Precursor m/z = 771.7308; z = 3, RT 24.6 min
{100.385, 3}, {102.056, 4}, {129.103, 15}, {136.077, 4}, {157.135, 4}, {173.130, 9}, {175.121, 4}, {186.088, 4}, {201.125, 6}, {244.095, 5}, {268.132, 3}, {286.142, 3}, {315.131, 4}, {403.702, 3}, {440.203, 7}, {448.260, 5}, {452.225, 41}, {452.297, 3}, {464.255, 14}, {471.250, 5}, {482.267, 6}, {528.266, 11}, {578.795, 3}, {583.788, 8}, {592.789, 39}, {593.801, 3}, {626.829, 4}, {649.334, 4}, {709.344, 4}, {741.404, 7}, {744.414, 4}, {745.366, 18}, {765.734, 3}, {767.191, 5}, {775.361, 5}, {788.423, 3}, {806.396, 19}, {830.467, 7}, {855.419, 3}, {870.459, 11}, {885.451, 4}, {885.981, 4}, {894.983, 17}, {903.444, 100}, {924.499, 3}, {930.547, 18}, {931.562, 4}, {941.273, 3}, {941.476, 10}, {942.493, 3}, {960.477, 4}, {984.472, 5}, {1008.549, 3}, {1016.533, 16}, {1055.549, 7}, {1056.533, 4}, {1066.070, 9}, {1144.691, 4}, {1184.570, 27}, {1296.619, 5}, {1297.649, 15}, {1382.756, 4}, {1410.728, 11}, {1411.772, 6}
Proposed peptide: TVNNRGVEANEILPPNMPGYK
Est. probability: 0.99
Elemental formula: C100H161N29O32S
Monoisotopic mass: 2312.1583 Da
Mass error: +5.3 ppm
From protein: Periplasmic oligopeptide-binding protein (DEACI_1014, A0A8S0WWL1)
Order not fixed by the main ion series: T1-V2, N3-V7, N16-M17, P18-K21
Ions assigned: 464.255 -> y4, 709.344 -> y6, 806.396 -> y7, 403.702 -> y7 2+, 903.444 -> y8, 452.225 -> y8 2+, 1016.533 -> y9, 201.125 -> b2, 741.404 -> b7, 870.459 -> b8, 941.476 -> b9, 471.250 -> b9 2+, 1055.549 -> b10, 528.266 -> b10 2+, 1184.570 -> b11, 592.789 -> b11 2+, 1297.649 -> b12, 649.334 -> b12 2+, 1410.728 -> b13, 129.103 -> y1-H2O, 583.788 -> b11-H2O 2+, 173.130 -> a2, 1382.756 -> a13, 765.734 -> prec-H2O 3+, 186.088 -> internal AN, 244.095 -> internal NE, 268.132 -> internal GVE-H2O, 286.142 -> internal GVE, 315.131 -> internal EAN, 440.203 -> internal PPNM, 102.056 -> imm. E, 136.077 -> imm. Y

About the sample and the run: This sample is of Acididesulfobacillus acetoxydans origin. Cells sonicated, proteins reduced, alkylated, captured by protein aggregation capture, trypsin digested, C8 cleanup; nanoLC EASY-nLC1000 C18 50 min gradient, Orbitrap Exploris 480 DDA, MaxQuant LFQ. Experimental condition: strain: DSM 29876; material: cells; medium: anoxic basal medium with glycerol and yeast extract; time: mid-exponential phase; treatment: sulfate as electron acceptor (20 mM sulfate). Digest: trypsin. Tandem mass spectra were obtained on Orbitrap Exploris 480 by means of HCD fragmentation.